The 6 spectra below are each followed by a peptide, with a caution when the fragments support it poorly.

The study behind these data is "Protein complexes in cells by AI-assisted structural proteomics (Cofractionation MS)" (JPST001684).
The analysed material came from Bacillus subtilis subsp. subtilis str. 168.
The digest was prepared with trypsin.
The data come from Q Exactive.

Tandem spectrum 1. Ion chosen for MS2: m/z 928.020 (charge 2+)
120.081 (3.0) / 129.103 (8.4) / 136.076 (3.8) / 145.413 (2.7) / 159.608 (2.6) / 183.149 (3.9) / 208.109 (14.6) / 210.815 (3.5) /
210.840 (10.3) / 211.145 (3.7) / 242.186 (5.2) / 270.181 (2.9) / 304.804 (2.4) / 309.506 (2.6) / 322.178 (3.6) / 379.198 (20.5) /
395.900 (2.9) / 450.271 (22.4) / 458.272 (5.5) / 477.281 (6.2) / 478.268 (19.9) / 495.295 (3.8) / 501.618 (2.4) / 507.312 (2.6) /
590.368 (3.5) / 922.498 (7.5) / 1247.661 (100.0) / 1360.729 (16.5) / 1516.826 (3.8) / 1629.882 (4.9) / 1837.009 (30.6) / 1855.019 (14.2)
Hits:
#1 QPIGVIPIDSIYTPVSR (strong)
PTMs: none; Formula: C85H139N21O25; Cleavages seen: 5 of 16; Observed mass: 1854.025 Da
Assigned peaks:
immonium Y 136.076
int PI-CO 183.149
b2-H2O 208.109
int PI 211.145
int IGV 270.181
b3-NH3 322.178
b4-NH3 379.198
y4 458.272
b5-H2O 477.281
b5-NH3 478.268
b5 495.295
b6-H2O 590.368
y8 922.498
y11 1247.661
y12 1360.729
y14 1516.826
prec 1855.019

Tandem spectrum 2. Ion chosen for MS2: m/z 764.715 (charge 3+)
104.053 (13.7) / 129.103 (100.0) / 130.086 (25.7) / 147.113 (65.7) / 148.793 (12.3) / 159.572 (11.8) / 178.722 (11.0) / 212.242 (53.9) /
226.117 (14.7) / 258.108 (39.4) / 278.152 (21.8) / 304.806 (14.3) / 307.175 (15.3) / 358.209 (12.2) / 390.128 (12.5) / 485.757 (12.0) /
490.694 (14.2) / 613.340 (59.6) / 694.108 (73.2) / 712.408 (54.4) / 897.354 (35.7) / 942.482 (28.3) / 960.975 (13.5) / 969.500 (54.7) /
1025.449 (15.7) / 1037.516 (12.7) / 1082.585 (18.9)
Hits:
#1 RAGINTVQELANKTE(me)EDMMK (very weak)
#2 RAGINTVQELANKTEE(me)DMMK (very weak)
#3 RAGINTVQELANKTEED(me)MMK (very weak)
These differ only in where the modification sits.
Observed mass: 2291.123 Da
Assigned peaks under the best match:
immonium M 104.053
y1-H2O 129.103
y1-NH3 130.086
y1 147.113
int QE 258.108
y2 278.152
b6++ 307.175
b6 613.340
b7 712.408
y7 897.354
b17++ 942.482
b9 969.500
y8 1025.449
b10 1082.585

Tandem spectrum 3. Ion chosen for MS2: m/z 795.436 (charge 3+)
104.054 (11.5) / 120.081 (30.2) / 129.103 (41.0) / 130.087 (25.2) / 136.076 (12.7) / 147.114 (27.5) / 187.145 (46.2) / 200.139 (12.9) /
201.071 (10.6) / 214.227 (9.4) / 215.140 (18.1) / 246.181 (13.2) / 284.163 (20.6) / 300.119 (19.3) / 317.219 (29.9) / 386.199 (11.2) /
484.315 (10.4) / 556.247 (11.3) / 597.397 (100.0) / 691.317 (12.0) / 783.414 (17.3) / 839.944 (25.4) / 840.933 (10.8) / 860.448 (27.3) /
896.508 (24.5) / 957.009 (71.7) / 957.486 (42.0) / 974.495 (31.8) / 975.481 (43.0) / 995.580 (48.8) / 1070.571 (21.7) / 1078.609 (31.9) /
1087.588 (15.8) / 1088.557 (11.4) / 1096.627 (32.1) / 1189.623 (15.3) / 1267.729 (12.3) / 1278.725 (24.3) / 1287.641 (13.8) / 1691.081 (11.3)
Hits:
#1 KLLEIPSDVTVTLN(deam)DNNTVAVK (strong)
PTMs: deamidation on N14; Formula: C104H178N26O37; Cleavages seen: 12 of 21; Observed mass: 2383.286 Da
Assigned peaks:
y1-H2O 129.103
y1-NH3 130.087
y1 147.114
int TL-CO 187.145
int TL 215.140
y2 246.181
int PSD 300.119
y3 317.219
b4 484.315
b5 597.397
y8 860.448
b8 896.508
y9 975.481
b9 995.580
b10-H2O 1078.609
y10 1088.557
b10 1096.627
y11 1189.623
b12-H2O 1278.725

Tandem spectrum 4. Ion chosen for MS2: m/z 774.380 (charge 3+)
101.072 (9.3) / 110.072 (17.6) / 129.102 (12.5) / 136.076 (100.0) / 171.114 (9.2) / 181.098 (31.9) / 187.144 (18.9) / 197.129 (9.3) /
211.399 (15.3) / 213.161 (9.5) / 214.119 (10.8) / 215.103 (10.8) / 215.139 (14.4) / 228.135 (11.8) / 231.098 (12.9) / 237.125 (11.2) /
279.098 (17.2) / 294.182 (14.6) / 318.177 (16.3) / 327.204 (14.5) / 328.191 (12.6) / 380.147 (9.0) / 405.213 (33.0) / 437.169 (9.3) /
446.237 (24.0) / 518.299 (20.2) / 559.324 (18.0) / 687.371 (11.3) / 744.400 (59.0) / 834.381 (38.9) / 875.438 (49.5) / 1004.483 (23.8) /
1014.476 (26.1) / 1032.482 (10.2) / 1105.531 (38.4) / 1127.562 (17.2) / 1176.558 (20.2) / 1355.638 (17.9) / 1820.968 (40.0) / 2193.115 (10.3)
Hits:
#1 MPSAVGYQPTLATEMGQLQE(me)R (strong)
PTMs: methylation on E20; Formula: C99H161N27O33S2; Cleavages seen: 10 of 20; Observed mass: 2320.118 Da
Assigned peaks:
immonium Q 101.072
immonium Y 136.076
int AV 171.114
int TL-CO 187.144
int TL-H2O 197.129
int TL 215.139
int AVG 228.135
int TE 231.098
y2 318.177
y3 446.237
y4 559.324
y6 744.400
b8 834.381
y7 875.438
y8 1004.483
b10-H2O 1014.476
b10 1032.482
y9 1105.531
b11-H2O 1127.562
y10 1176.558

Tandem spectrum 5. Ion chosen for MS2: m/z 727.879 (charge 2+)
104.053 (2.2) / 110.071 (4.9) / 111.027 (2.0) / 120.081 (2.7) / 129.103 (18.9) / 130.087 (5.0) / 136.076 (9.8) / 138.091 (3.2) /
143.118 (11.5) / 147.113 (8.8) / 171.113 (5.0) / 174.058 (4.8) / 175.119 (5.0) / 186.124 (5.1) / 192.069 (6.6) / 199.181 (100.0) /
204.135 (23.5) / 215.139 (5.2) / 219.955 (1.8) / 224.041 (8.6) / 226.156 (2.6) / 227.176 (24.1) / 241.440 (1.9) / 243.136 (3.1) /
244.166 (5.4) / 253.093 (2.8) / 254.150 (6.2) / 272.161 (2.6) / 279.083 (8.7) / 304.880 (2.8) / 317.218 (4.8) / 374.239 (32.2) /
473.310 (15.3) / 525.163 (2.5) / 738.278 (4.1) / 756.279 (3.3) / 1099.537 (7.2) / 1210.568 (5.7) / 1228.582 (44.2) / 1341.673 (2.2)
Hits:
#1 IIED(-h2o)DGGSNVVGLGK (weak)
#2 IIEDD(-h2o)GGSNVVGLGK (weak)
#3 IIEDDGGS(-h2o)NVVGLGK (very weak)
These differ only in where the modification sits.
Observed mass: 1453.743 Da
Assigned peaks under the best match:
y1-H2O 129.103
y1-NH3 130.087
int GL-CO 143.118
y1 147.113
int GL 171.113
y2-H2O 186.124
a2 199.181
y2 204.135
int IE-CO 215.139
b2 227.176
int IE 243.136
y3 317.218
y4 374.239
y5 473.310
y12 1099.537
y13-H2O 1210.568
y13 1228.582
y14 1341.673

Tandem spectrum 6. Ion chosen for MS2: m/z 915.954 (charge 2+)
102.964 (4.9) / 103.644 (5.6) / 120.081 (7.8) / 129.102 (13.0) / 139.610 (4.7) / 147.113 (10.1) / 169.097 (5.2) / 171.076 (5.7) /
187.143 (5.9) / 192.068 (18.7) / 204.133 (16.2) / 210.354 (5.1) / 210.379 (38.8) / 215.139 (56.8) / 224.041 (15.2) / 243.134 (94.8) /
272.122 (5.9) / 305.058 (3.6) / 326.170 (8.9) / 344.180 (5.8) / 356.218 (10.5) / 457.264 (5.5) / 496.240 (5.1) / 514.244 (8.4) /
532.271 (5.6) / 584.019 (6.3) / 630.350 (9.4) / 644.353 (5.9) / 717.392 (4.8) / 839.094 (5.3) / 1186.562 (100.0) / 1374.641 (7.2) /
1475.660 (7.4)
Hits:
#1 LEITSTPN(deam)QDSPLTEGK (weak)
#2 LEITSTPNQ(deam)DSPLTEGK (very weak)
These differ only in where the modification sits.
Observed mass: 1829.893 Da
Assigned peaks under the best match:
y1-H2O 129.102
y1 147.113
y2 204.133
a2 215.139
b2 243.134
int EIT-H2O 326.170
int EIT 344.180
b3 356.218
b4 457.264
y6 644.353
y11 1186.562
y13 1374.641